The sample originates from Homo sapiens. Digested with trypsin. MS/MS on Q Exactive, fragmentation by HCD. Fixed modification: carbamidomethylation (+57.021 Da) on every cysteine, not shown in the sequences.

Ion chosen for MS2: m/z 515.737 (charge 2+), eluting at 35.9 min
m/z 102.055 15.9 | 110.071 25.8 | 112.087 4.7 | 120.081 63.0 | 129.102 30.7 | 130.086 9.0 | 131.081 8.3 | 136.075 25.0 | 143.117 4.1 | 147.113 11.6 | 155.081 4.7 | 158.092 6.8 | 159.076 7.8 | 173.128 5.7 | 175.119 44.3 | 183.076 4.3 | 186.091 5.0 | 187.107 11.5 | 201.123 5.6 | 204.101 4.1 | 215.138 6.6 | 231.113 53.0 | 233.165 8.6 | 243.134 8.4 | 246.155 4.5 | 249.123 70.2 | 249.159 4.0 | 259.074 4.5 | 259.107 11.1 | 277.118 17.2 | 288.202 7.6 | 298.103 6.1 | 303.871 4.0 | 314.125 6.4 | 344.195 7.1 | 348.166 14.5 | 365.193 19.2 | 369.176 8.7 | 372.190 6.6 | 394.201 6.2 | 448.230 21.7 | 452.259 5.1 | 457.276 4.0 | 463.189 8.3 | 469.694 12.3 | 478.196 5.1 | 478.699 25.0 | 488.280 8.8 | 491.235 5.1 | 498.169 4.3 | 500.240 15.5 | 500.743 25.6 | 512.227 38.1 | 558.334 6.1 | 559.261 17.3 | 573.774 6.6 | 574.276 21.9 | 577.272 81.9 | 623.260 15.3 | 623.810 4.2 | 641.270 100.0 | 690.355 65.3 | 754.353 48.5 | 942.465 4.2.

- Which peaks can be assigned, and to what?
  175.119  y1 +R
365.193  y2 +W[+3.9949]
512.227  y3 +M[+15.9949]
641.270  y4 +E
754.353  y5 +I
277.118  b2 +EF
158.092  y1-NH3
348.166  y2-NH3
448.230  y3-CH4SO
577.272  y4-CH4SO
623.260  y4-H2O
690.355  y5-CH4SO
259.107  b2-H2O
372.190  b3-H2O
102.055  a1
249.123  a2
215.138  internal-IE-CO
243.134  internal-IE
112.087  Imm-R-NH3
120.081  Imm-F

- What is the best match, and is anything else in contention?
  - EFIEM[+15.9949]W[+3.9949]R, highly likely, 90%